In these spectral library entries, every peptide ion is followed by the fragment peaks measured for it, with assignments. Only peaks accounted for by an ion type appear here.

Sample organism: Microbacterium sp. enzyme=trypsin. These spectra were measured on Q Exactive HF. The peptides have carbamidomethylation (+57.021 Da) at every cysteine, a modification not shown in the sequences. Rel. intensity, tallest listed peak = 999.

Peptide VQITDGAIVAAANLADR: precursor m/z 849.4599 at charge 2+
    175.119 : 501 y1
    211.108 : 68 b2-NH3
    228.134 : 999 b2
    242.150 : 107 QI internal
    341.219 : 66 b3
    458.227 : 75 QITD internal
    685.351 : 77 b7
    730.386 : 181 y7
    801.422 : 403 y8
    900.493 : 571 y9
    1013.566 : 415 y10
    1141.624 : 304 y12
    1256.655 : 216 y13
    1357.699 : 376 y14
    1470.784 : 247 y15
Estimated probability: 0.99